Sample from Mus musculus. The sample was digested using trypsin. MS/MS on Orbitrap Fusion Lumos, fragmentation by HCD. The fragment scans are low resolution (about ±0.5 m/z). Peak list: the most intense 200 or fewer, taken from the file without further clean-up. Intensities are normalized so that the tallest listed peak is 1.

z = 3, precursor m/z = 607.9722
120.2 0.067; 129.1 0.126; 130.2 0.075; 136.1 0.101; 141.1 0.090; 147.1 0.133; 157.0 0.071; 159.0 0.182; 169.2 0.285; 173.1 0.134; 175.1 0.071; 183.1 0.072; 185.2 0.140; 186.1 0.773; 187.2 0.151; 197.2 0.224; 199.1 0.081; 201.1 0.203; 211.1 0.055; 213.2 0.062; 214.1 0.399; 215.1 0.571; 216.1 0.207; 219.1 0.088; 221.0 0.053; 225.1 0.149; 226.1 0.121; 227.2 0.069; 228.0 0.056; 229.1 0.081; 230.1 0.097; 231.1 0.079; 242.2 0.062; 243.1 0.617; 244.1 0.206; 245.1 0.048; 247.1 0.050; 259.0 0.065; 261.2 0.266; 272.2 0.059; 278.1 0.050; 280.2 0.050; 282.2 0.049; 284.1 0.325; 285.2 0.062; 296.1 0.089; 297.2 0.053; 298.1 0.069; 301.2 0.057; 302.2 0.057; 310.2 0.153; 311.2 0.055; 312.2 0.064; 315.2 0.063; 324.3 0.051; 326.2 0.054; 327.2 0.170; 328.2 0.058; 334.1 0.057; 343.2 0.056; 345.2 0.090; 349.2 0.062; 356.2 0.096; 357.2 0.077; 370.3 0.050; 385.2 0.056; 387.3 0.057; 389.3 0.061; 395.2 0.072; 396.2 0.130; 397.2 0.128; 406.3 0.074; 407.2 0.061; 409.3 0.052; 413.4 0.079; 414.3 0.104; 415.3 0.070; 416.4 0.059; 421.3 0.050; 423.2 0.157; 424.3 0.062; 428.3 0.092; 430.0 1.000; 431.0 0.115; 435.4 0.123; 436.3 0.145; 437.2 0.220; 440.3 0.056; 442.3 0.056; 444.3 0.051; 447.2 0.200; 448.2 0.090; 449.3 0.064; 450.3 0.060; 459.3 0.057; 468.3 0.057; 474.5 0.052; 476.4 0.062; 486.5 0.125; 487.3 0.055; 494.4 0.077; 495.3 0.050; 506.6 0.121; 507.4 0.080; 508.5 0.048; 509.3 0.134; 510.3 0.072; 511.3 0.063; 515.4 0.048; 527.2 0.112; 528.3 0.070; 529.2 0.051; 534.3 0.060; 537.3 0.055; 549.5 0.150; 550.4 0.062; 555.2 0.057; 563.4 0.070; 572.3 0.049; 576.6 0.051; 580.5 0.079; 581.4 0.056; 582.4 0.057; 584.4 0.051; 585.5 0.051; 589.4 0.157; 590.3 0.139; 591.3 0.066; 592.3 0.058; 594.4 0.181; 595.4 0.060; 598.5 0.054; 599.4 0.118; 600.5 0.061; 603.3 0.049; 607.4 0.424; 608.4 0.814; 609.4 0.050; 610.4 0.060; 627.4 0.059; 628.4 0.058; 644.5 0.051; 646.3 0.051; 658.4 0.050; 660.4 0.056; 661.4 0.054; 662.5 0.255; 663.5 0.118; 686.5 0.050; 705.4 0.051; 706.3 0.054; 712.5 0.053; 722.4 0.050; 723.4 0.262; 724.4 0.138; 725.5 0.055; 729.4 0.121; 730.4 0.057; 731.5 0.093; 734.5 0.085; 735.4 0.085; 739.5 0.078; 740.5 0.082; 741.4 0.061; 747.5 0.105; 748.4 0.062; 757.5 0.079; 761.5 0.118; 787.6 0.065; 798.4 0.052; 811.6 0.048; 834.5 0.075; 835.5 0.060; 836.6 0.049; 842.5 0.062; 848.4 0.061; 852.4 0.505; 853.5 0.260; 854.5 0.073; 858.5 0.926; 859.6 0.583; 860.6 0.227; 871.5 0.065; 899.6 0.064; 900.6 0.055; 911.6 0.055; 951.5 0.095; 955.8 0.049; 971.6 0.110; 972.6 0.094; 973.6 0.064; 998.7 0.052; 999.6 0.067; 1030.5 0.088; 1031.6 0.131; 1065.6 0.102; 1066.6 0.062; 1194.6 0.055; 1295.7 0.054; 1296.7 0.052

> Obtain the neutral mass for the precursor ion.
Neutral mass: 1820.895 Da; formula: (m/z − 1.00728) × 3.

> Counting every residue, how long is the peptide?
The peptide has 15 residues.

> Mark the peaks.
imm. F: 120.2
y1-H2O: 129.1
y1: 147.1
imm. W: 159.0
a2: 186.1
b2: 214.1
y2-H2O: 243.1
y2: 261.2
b3-NH3: 310.2
b3: 327.2
b4-H2O: 396.2
b4: 414.3
b8^2+: 436.3
y3: 447.2
b5-H2O: 509.3
y4: 594.4
y4 M+1: 595.4
y5: 723.4
y5 M+1: 724.4
b7: 757.5
y6-H2O: 834.5
y6: 852.4
y6 M+1: 853.5
b8: 871.5
y7: 951.5
y8: 1065.6
y8 M+1: 1066.6
y9: 1194.6
y10: 1295.7
y10 M+1: 1296.7

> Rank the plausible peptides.
NVISLTENVEEFWNK (prob. 99%)

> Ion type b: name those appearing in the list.
b2, b3, b4, b7 and b8.